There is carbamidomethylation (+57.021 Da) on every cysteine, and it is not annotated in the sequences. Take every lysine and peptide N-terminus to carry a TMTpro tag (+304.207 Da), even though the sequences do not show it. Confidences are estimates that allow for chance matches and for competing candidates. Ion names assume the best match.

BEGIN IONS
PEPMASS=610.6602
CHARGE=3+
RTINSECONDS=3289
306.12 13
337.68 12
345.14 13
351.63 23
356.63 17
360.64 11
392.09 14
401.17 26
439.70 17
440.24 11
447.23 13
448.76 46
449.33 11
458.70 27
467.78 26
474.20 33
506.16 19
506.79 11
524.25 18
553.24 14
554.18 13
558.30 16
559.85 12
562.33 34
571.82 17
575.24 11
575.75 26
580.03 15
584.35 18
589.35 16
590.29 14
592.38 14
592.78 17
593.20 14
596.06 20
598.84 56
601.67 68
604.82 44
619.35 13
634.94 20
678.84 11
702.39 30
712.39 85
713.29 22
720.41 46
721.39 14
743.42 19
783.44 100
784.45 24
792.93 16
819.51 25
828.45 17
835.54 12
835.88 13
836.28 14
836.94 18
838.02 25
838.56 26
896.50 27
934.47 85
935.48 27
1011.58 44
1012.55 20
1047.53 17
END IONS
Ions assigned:
  345.14 y3 +VAR
  474.20 y4 +E
  712.39 y6 +TH
  783.44 y7 +A
  896.50 y8 +I
  448.76 y8(2+)
  1011.58 y9 +D
  634.94 y12(2+) +GTV
  447.23 b2 +AA
  562.33 b3 +D
  619.35 b4 +G
  720.41 b5 +T
  819.51 b6 +V
  934.47 b7 +D
  467.78 b7(2+)
  1047.53 b8 +I
  524.25 b8(2+)
  559.85 b9(2+) +A
  678.84 b11(2+) +TH
  743.42 b12(2+) +E
  792.93 b13(2+) +V
  828.45 b14(2+) +A
  702.39 b5-H2O
  604.82 prec-H2O(3+)
  713.29 y6 13C
  721.39 b5 13C
  784.45 y7 13C
  935.48 b7 13C
  1012.55 y9 13C
Likeliest peptide: AADGTVDIATHEVAR [99%]
PTMs: only the fixed ones; Bond coverage: 12 of 14; Protein's organism: Streptomyces formicae; Order not shown by the fragments: A1-A2, T10-H11

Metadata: Organism(s): Streptomyces formicae. Conditions of this sample: material: whole-cell biomass; medium: SFM agar; time: 5 days growth. The proteins underwent trypsin digestion. Acquisition: CID on Orbitrap Eclipse. Fragment m/z values are accurate only to about 0.5.